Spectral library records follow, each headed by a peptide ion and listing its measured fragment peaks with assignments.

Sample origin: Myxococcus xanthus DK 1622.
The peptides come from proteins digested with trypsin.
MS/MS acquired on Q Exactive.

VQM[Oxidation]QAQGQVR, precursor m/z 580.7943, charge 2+
84.045	13	Imm-Q-NH3
86.097	18	?
97.225	11	?
101.072	21	Imm-Q
110.072	18	?
117.102	76	?
129.102	20	?
165.069	12	?
175.119	67	y1
211.108	43	b2-NH3
215.139	55	?
228.135	100	b2
276.103	38	int(QM[Oxidation])
304.162	23	?
400.266	61	?
459.267	66	y4
522.255	23	?
587.323	49	y5
658.363	73	y6
769.883	19	?
786.420	83	y7
856.422	14	?
869.450	74	?
933.455	92	y8
1082.814	14	?
Confidence: near certain, 99%

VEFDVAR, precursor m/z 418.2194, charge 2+
70.066	2	?
72.082	100	Imm-V
74.061	2	?
84.045	2	Imm-E-H2O
84.081	2	?
86.097	11	?
102.055	11	Imm-E
104.053	1	?
112.087	1	Imm-R-NH3
113.071	2	?
120.081	9	Imm-F
129.103	2	?
130.086	2	?
131.082	3	?
147.113	3	?
158.092	3	y1-NH3
159.077	2	?
175.119	13	y1
183.113	3	?
201.123	44	a2
229.117	18	b2
231.113	2	?
246.156	6	y2
263.102	3	int(FD)
288.203	2	?
303.203	2	?
328.199	1	y3-NH3
345.225	24	y3
362.171	2	int(FDV)
443.225	1	y4-NH3
460.251	12	y4
529.374	1	?
590.296	2	y5-NH3
607.320	40	y5
612.412	1	?
718.351	2	y6-H2O
736.362	16	y6
Confidence: near certain, 99%

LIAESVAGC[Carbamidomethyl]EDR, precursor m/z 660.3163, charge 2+
101.071	6	?
110.071	6	?
112.087	4	Imm-R-NH3
120.081	5	?
129.102	10	?
130.086	5	?
136.076	3	?
145.097	6	?
147.113	8	?
155.081	4	?
169.133	4	?
171.112	5	int(VA)
171.149	25	?
173.092	16	int(AE-CO)
175.119	27	y1
185.129	6	int(IA)
199.144	17	?
199.180	100	a2
201.087	14	int(AE)
201.123	4	?
219.150	4	?
227.175	57	b2
254.151	7	?
258.144	4	int(SVA)
270.108	7	int(AES-H2O)
272.159	9	?
282.181	8	?
288.118	5	int(AES)
290.145	9	y2
298.212	14	b3
300.192	4	?
314.170	5	int(IAE)
341.181	4	?
343.234	12	?
353.219	9	?
361.199	19	?
369.177	7	?
371.229	6	?
376.218	4	?
383.191	4	?
400.256	27	?
401.209	4	?
469.275	5	?
486.307	4	?
514.295	5	?
547.322	7	?
579.219	5	y4
636.240	32	y5
651.833	5	?
707.277	48	y6
766.408	5	?
777.378	6	?
806.345	17	y7
848.421	9	?
849.422	15	?
893.377	39	y8
948.482	6	?
949.483	7	?
1020.522	4	?
1022.419	18	y9
1076.452	4	?
1093.457	67	y10
1120.569	4	?
1121.574	8	?
Confidence: near certain, 99%

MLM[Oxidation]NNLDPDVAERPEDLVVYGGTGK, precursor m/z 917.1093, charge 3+
201.123	4	?
204.135	6	y2
207.113	3	?
217.137	33	a2
227.662	12	?
245.132	20	b2
262.086	14	int(M[Oxidation]N)
305.184	6	y3
328.169	5	b3-CH4SO
359.102	5	?
362.202	4	y4
392.167	18	b3
401.216	3	y5-H2O
419.225	20	y5
487.266	4	?
488.269	4	?
575.231	4	?
582.287	24	y6
603.227	5	b5-NH3
620.259	4	b5
681.352	7	y7
696.376	5	?
760.399	4	y14++
795.911	12	y15++
830.398	6	?
839.392	4	?
845.447	15	y16++
852.424	4	?
893.507	7	y9
907.982	5	?
942.479	6	y18-H2O++
951.483	100	y18++
952.168	6	?
1008.997	48	y19++
1065.529	23	y20++
1066.049	26	?
1114.023	5	?
1123.068	16	?
1161.589	7	?
1179.577	19	y22++
1180.596	19	?
1221.617	7	?
1222.605	5	?
1234.617	5	y12
1260.661	5	?
1261.681	13	?
1292.653	5	?
1317.671	11	?
1318.674	14	?
1320.664	7	?
Confidence: near certain, 98%